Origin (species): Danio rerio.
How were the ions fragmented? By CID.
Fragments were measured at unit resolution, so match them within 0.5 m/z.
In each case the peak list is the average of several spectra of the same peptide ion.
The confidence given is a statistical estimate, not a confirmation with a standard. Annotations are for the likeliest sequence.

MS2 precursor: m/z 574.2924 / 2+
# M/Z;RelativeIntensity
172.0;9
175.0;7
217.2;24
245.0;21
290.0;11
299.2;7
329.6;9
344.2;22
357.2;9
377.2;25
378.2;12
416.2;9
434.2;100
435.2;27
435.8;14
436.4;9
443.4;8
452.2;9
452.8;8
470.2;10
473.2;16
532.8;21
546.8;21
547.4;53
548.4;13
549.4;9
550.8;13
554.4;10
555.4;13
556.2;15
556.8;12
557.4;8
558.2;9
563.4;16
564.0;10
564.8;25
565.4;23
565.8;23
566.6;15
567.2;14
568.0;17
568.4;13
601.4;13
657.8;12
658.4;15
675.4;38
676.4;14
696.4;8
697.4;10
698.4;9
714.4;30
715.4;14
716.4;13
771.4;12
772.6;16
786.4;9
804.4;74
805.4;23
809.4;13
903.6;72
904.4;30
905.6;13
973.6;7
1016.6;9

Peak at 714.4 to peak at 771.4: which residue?
Peak-to-peak difference 57.0; matches glycine (G), residue mass 57.0.

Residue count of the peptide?
The peptide is 10 residues long.

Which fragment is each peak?
175.0 = y1, 217.2 = a2, 245.0 = b2, 344.2 = b3, 377.2 = y3, 416.2 = y4-H2O, 434.2 = y4, 435.2 = y4 isotope, 452.2 = y8 2+, 473.2 = b4, 547.4 = y5, 548.4 = y5 isotope, 565.4 = prec-H2O 2+, 601.4 = b5, 675.4 = y6, 676.4 = y6 isotope, 696.4 = b6-H2O, 697.4 = b6-NH3, 714.4 = b6, 715.4 = b6 isotope, 771.4 = b7, 786.4 = y7-H2O, 804.4 = y7, 805.4 = y7 isotope, 903.6 = y8, 904.4 = y8 isotope, 973.6 = b9, 1016.6 = y9

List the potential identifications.
MLVEQIGSDR - secure